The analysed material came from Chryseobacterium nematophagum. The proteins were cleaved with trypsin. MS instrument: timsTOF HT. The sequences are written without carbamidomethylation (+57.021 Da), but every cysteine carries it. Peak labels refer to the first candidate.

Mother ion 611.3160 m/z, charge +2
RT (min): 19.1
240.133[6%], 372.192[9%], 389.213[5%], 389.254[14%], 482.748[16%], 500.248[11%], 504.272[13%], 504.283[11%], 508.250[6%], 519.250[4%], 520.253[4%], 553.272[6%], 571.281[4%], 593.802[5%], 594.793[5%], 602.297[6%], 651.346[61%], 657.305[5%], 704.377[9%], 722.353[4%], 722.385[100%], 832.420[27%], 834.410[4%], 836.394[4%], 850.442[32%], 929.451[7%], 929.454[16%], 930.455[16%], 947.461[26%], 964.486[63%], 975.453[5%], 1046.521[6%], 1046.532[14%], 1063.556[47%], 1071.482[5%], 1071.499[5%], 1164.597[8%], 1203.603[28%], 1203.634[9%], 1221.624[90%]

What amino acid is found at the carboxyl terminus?
Lysine (K)

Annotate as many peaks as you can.
* 389.254 = y4
* 504.283 = y5
* 651.346 = y6
* 722.385 = y7
* 850.442 = y8
* 964.486 = y9
* 482.748 = y9^2
* 1063.556 = y10
* 1164.597 = y11
* 372.192 = b4
* 500.248 = b5
* 571.281 = b6
* 704.377 = y7-H2O
* 832.420 = y8-H2O
* 947.461 = y9-NH3
* 1046.532 = y10-NH3
* 240.133 = b3-H2O
* 553.272 = b6-H2O
* 1221.624 = precursor

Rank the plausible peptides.
  GTVNQAFDGKGK - 0.99

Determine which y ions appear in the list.
y4, y5, y6, y7, y8, y9, y10 and y11.

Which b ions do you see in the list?
b4, b5 and b6.

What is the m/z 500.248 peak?
That's b5 at m/z 500.248, in other words the first 5 residues (GTVNQ), charge 1+.